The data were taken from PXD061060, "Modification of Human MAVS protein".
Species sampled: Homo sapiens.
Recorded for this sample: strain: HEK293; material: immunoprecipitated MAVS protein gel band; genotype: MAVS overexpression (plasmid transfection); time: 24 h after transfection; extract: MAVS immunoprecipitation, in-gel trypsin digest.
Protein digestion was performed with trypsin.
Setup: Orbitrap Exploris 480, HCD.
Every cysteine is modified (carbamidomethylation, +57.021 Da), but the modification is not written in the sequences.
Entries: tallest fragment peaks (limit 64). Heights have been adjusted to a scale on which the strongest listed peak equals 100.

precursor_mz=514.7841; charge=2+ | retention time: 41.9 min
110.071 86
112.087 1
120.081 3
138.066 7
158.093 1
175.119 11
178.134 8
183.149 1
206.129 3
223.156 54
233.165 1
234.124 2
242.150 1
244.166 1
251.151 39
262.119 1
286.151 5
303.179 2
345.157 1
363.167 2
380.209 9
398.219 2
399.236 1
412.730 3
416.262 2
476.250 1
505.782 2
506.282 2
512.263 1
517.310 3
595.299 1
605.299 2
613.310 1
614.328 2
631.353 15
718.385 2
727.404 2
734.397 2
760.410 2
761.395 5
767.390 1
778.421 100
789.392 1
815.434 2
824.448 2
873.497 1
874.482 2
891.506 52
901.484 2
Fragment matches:
175.119,y1
303.179,y2
416.262,y3
517.310,y4
631.353,y5
778.421,y6
891.506,y7
251.151,b2
398.219,b3
512.263,b4
613.310,b5
158.093,y1-NH3
286.151,y2-NH3
399.236,y3-NH3
614.328,y5-NH3
760.410,y6-H2O
761.395,y6-NH3
873.497,y7-H2O
874.482,y7-NH3
380.209,b3-H2O
595.299,b5-H2O
223.156,a2
505.782,parent-H2O^2
234.124,internal FN-CO
242.150,internal LQ
262.119,internal FN
345.157,internal FNT-H2O
363.167,internal FNT
476.250,internal LFNT
110.071,immonium H
112.087,immonium R-NH3
120.081,immonium F
506.282,parent-H2O^2 iso1
First choice: HLFNTLQR [99%]
Modifications: none
Molecular formula: C46H73N15O12
Error: -2.6 ppm
Share of listed intensity explained: 91%
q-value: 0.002
Protein: Mitochondrial antiviral-signaling protein (MAVS, Q7Z434)
Neutral mass: 1027.554 Da